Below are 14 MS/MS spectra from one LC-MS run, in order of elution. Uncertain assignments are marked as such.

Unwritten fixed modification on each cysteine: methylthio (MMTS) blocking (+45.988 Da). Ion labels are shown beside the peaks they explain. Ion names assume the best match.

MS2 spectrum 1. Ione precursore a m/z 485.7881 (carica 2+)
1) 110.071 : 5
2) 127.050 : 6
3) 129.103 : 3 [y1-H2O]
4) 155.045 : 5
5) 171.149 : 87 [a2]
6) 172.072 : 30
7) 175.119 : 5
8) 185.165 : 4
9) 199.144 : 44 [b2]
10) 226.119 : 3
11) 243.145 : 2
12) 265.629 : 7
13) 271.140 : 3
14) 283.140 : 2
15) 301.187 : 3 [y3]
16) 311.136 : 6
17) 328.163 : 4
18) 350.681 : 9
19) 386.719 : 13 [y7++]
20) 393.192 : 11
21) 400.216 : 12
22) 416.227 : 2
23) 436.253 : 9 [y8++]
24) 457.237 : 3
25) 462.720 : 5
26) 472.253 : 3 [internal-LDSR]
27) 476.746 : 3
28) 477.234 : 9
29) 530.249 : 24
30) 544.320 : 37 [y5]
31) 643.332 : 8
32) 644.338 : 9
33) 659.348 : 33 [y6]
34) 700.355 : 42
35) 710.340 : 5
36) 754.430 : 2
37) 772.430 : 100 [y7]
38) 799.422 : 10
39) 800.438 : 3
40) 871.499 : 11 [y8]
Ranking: {"VVLDSRPGK": "99%"}

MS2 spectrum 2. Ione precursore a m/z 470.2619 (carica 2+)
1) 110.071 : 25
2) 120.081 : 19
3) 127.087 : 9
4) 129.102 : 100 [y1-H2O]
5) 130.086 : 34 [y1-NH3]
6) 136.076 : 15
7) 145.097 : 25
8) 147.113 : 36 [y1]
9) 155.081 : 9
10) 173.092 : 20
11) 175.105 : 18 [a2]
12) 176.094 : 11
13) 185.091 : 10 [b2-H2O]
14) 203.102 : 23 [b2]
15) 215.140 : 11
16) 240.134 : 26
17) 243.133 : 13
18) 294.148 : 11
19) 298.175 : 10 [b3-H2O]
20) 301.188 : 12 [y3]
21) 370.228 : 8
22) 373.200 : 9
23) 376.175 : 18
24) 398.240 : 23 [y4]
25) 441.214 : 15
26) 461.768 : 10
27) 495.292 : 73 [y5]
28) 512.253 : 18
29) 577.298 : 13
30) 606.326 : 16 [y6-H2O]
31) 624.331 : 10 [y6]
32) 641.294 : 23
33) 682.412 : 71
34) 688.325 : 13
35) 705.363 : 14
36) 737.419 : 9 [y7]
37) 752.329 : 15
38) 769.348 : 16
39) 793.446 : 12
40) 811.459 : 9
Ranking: {"TTIEPPPGK": "99%"}

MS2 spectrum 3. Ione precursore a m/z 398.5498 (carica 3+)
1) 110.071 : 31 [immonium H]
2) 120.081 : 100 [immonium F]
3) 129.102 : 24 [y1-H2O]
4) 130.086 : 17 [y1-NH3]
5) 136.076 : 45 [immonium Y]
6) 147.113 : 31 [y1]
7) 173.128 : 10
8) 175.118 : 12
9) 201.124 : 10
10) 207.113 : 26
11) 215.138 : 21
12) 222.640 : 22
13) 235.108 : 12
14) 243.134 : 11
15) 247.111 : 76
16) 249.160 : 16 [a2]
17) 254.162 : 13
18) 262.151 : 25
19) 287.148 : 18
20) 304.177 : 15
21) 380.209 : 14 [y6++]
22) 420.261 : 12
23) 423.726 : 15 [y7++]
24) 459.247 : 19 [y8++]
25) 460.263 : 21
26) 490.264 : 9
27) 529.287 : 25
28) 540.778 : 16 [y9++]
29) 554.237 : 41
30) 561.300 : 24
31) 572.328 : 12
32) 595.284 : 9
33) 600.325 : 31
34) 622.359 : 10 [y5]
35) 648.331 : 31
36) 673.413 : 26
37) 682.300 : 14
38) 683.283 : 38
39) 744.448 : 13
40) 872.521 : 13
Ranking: {"LYASHSQFIK": "99%"}

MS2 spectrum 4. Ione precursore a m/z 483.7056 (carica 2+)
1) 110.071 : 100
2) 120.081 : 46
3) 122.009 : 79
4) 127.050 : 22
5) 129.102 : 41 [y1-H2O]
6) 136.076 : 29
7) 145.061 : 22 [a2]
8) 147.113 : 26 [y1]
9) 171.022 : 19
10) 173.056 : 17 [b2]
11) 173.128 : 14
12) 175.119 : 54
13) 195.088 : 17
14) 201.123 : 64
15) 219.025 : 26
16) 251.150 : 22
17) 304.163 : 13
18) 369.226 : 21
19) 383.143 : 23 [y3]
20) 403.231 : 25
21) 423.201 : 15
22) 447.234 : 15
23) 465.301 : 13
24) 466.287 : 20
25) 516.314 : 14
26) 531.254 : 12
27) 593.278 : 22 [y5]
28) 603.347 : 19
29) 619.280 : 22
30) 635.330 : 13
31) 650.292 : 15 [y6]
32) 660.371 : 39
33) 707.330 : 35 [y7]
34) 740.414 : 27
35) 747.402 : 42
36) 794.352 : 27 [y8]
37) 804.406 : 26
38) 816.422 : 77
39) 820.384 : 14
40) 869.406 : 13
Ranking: {"GDSGGPLSCK": "99%"}

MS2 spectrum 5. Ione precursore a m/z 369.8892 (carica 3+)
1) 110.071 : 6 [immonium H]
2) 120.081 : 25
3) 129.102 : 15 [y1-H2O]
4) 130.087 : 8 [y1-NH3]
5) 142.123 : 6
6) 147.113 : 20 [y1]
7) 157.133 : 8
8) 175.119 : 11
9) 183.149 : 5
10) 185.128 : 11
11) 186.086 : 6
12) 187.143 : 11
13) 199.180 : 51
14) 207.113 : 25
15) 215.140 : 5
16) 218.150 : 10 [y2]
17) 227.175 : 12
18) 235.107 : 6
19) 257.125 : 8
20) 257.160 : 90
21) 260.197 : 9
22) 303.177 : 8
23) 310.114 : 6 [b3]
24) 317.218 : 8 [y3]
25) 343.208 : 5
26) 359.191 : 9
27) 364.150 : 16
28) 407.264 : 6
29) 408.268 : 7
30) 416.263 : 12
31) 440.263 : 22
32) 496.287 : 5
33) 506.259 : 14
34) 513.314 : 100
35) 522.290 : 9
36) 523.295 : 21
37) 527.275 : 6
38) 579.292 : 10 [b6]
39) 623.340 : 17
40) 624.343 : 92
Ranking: {"GDHVIGIVVAK": "90%"}

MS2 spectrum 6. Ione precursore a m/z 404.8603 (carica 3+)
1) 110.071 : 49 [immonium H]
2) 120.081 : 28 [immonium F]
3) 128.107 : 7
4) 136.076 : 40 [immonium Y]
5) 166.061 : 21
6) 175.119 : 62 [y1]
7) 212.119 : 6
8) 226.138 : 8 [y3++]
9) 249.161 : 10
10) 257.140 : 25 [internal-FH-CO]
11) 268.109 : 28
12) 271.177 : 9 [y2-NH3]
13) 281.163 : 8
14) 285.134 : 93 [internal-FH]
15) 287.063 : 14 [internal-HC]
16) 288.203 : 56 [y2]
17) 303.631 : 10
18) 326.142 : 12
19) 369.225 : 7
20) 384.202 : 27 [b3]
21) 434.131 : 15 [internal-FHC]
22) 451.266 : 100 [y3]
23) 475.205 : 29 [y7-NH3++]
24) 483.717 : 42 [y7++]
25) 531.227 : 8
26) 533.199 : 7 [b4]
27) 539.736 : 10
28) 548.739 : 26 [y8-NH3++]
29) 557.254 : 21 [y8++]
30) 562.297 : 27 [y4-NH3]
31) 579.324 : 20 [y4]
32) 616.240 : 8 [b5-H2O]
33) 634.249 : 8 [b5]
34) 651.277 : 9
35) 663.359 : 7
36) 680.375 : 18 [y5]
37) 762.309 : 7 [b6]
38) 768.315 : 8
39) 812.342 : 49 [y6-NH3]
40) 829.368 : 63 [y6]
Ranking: {"VFHCTQYIR": "99%"}

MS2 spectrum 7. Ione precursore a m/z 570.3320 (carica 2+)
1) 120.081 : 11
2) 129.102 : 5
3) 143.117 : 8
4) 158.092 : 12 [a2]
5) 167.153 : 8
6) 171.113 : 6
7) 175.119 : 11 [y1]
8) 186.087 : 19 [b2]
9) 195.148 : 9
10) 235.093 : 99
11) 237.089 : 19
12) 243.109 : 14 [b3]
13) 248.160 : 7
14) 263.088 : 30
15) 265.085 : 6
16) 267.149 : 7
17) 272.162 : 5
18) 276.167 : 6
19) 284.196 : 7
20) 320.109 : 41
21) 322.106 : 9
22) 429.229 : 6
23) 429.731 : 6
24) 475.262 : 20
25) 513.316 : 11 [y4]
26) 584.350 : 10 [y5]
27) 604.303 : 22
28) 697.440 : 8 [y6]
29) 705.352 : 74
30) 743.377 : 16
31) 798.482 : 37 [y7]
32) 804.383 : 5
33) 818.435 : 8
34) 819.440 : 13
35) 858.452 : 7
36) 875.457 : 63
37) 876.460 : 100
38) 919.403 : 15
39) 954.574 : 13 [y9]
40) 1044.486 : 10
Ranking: {"NAGVTLAPLQR": "99%"}
Likely interfering peptide: CLGLTEAQTR [z=2] - 263.088 b2, 276.167 y2, 320.109 b3, 475.262 y4, 604.303 y5, 705.352 y6, 818.435 y7, 875.457 y8

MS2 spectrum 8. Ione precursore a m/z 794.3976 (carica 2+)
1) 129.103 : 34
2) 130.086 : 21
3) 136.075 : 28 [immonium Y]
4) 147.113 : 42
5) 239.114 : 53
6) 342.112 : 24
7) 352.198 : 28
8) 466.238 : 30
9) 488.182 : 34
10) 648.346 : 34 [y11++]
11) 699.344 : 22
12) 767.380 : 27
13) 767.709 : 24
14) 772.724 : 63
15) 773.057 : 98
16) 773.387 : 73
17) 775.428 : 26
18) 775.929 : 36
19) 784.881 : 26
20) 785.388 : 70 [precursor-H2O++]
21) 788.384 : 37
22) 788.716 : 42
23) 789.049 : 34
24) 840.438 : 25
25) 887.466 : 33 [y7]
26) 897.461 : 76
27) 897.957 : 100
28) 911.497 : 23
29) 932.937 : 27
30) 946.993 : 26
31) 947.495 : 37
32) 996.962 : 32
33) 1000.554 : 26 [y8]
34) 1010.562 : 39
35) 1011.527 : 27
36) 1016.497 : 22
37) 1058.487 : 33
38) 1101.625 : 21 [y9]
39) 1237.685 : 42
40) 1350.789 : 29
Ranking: {"YEGHTIFHDISLR": "90%"}

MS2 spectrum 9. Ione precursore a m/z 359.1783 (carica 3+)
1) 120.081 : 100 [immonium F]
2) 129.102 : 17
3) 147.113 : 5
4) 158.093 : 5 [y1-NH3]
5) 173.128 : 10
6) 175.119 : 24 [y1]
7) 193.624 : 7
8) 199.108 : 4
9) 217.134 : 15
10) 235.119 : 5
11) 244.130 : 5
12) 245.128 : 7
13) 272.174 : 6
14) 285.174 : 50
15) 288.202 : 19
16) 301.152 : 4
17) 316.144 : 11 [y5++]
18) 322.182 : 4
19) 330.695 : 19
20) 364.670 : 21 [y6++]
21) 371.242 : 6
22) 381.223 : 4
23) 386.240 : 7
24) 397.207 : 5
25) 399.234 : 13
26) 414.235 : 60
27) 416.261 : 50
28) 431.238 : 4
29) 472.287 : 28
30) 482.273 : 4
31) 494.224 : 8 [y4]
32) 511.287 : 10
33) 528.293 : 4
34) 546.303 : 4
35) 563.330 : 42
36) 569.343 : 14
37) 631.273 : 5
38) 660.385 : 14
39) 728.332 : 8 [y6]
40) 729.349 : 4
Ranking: {"FTVPHVCAR": "98%"}

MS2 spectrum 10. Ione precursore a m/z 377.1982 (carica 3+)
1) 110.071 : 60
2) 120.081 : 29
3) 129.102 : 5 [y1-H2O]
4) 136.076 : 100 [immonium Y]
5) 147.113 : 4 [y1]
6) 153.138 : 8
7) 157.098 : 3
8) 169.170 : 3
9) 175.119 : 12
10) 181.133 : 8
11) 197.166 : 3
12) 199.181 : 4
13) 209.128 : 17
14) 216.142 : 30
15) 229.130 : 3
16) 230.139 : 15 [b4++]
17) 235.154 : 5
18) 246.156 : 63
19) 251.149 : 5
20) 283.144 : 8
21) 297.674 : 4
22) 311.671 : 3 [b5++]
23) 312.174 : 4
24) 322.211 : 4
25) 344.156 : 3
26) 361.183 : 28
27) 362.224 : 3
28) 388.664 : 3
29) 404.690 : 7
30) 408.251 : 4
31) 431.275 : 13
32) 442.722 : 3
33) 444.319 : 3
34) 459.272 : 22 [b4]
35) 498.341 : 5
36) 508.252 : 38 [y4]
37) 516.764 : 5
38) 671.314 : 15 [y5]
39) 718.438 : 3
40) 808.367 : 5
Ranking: {"MKKAYMETK": "80%"}

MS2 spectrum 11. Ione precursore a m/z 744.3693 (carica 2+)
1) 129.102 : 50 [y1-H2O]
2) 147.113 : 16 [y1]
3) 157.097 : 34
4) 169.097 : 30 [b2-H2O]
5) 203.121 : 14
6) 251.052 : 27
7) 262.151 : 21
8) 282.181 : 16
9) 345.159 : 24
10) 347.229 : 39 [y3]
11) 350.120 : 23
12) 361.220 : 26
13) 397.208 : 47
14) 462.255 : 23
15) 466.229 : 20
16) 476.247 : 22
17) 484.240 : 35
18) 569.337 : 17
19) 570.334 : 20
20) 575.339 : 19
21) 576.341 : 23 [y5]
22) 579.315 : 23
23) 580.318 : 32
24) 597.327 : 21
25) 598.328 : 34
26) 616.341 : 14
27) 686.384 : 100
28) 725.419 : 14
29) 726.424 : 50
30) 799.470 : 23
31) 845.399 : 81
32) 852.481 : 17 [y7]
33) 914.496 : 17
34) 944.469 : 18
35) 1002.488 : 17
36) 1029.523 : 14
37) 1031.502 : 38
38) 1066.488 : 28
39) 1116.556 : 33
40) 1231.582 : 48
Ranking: {"VSGSGCVYLQTSLK": "90%"}
Likely interfering peptide: MVNLSVPDTIDER [z=2] - 345.159 b3, 845.399 y7, 944.469 y8, 1031.502 y9

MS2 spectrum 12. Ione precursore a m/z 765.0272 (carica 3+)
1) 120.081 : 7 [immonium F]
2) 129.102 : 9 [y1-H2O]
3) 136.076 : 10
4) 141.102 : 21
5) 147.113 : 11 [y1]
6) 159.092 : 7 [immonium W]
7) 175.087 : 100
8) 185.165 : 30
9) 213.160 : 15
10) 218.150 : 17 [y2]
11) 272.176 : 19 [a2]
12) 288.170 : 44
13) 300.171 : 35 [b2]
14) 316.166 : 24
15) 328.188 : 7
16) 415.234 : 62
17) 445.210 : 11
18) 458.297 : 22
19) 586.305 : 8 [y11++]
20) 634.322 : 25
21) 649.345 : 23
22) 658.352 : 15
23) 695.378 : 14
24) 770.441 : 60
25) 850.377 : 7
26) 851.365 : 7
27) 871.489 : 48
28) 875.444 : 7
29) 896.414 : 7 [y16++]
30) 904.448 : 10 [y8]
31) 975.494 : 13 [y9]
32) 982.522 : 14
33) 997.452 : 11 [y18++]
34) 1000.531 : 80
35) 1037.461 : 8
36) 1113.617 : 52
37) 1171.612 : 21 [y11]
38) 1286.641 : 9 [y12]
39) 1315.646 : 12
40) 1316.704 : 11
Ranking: {"LWMATM(+15.99)QEDPVASSHFIDAK": "85%", "LWM(+15.99)ATMQEDPVASSHFIDAK": "5%"}

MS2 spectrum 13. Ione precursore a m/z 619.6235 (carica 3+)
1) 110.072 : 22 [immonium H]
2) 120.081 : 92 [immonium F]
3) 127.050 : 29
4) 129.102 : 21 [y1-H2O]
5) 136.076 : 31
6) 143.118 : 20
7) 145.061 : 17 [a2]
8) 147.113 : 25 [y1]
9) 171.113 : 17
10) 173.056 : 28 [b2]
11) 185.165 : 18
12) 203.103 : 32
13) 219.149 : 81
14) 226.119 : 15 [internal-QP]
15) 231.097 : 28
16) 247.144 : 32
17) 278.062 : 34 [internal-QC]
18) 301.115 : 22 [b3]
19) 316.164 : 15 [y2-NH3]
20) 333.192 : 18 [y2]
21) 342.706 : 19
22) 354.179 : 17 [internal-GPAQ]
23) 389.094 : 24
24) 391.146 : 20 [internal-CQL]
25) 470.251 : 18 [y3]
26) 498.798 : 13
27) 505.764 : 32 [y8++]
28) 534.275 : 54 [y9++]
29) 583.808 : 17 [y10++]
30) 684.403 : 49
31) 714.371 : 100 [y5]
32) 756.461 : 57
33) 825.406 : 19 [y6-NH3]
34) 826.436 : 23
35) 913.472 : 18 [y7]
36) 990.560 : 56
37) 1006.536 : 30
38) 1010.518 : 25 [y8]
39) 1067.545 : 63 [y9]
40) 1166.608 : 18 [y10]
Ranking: {"GDQCQLVGPAQPFHWK": "99%"}

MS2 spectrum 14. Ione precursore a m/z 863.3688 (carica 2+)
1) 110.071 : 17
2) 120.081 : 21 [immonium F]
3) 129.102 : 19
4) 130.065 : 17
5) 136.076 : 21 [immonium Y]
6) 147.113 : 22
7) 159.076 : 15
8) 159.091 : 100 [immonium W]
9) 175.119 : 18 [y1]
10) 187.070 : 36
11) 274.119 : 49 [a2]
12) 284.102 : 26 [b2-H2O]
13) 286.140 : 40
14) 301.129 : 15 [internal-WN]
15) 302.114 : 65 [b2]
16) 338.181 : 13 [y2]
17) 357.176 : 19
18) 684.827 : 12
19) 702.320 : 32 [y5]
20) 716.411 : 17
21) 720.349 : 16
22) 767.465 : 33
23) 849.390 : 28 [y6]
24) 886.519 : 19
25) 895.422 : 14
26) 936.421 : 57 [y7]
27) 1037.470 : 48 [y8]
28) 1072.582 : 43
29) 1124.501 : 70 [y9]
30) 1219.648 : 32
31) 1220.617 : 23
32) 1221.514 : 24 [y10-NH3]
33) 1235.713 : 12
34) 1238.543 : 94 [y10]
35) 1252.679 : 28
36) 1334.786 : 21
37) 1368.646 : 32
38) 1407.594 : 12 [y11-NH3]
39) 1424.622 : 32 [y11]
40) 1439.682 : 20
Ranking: {"DWWNSTSFSNYYR": "99%"}

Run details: Organism(s): Rattus norvegicus. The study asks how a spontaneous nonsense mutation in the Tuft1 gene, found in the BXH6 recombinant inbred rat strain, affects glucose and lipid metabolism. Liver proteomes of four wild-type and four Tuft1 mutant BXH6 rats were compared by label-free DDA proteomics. Conditions of this sample: strain: BXH6 recombinant inbred; material: liver; genotype: wild type. Cleavage enzyme: trypsin. Mass spectrometer Orbitrap Exploris 480, fragmentation HCD.